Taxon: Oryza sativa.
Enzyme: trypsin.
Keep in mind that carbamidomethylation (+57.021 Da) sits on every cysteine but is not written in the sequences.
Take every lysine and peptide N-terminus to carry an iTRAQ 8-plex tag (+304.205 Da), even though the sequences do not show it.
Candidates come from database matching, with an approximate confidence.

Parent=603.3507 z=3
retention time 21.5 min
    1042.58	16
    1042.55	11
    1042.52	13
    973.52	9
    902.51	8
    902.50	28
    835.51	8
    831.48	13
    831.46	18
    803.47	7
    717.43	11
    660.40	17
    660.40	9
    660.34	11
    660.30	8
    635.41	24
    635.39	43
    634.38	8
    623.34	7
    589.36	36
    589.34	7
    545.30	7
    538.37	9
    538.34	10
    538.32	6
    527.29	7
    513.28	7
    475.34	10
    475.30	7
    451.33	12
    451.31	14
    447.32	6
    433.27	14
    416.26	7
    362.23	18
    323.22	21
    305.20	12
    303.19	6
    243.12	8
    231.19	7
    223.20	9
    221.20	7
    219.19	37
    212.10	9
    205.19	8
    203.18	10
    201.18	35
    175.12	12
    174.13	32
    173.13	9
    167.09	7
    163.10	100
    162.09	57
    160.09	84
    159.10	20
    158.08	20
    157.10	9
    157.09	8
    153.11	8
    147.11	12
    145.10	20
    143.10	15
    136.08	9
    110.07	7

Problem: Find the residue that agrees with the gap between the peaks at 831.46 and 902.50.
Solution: The residue matching the gap of 71.04 is alanine (A), residue mass 71.04.

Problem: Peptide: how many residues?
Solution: Residue count: 13.

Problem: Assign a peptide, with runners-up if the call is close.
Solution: GLNAGNAASIPSK (prob. 0.99)

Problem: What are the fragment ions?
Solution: 635.39 (y3), 589.36 (b3), 902.50 (b7), 362.23 (b1), 831.46 (b6), 660.40 (b4), 451.31 (y1), 717.43 (b5), 1042.55 (b9-H2O), 538.34 (y2), 973.52 (b8), 835.51 (y5), 447.32 (a2)